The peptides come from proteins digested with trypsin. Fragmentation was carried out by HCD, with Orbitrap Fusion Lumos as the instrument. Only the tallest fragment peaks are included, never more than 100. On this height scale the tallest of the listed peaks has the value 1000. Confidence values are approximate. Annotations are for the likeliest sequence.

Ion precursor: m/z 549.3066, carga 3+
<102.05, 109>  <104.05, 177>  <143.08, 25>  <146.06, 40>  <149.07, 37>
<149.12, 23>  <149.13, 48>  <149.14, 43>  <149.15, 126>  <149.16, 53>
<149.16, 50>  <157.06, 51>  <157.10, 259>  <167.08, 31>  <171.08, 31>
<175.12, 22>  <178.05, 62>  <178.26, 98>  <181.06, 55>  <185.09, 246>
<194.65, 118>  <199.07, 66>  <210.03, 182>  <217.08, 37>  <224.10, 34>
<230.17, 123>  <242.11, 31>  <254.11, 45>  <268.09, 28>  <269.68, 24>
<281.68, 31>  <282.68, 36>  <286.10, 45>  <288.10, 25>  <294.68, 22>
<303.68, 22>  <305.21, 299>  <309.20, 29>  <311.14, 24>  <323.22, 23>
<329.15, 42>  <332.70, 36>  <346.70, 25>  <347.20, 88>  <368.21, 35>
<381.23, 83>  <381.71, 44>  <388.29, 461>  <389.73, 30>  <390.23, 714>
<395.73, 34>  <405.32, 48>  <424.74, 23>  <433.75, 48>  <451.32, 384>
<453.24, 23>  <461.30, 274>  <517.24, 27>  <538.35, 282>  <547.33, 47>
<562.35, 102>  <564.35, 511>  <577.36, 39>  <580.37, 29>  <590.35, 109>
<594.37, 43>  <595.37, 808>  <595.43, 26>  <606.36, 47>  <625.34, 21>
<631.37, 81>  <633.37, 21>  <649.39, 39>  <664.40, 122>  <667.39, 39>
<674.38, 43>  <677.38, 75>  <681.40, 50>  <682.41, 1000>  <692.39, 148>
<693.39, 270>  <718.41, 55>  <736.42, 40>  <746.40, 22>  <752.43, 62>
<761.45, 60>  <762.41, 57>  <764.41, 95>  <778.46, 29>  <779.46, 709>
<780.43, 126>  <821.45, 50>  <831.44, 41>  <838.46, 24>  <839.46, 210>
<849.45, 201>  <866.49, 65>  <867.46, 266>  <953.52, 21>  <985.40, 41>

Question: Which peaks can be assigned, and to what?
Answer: y1 at 451.32 | y2 at 538.35 | y2²⁺ at 269.68 | y3 at 595.37 | y4 at 682.41 | y5 at 779.46 | y5²⁺ at 390.23 | y6 at 866.49 | y6²⁺ at 433.75 | y7 at 953.52 | b2 at 564.35 | b2²⁺ at 282.68 | b3 at 693.39 | b3²⁺ at 347.20 | b4 at 780.43 | b5 at 867.46 | y3-H2O at 577.36 | y4-H2O at 664.40 | y4-H2O²⁺ at 332.70 | y5-H2O at 761.45 | y5-H2O²⁺ at 381.23 | y6-H2O²⁺ at 424.74 | b2-NH3 at 547.33 | b4-H2O at 762.41 | b4-H2O²⁺ at 381.71 | b5-H2O at 849.45 | a4 at 752.43 | a5 at 839.46 | int SP-CO at 157.10 | int SP-H2O at 167.08 | int SP at 185.09 | int ES-H2O at 199.07 | int ES at 217.08 | int PSG-H2O at 224.10 | int PSG at 242.11 | int SPSG at 329.15 | int K(+304.21)E at 562.35 | int K(+304.21)ES-H2O at 631.37 | int K(+304.21)ES at 649.39 | int K(+304.21)ESS at 736.42 | E immonium at 102.05 | M immonium at 104.05 | tag ion at 305.21

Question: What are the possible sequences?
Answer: MK(+304.21)ESSPSGSK(+304.21)
How sure: 99%
Alternative assignments: none

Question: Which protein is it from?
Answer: MICOS complex subunit Mic19 (Chchd3, Q9CRB9), residues 36 to 45.

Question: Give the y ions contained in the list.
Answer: y1, y2, y3, y4, y5, y6 and y7.

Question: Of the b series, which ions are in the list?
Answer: b2, b3, b4 and b5.

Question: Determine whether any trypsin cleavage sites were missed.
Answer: 1 missed, following K2.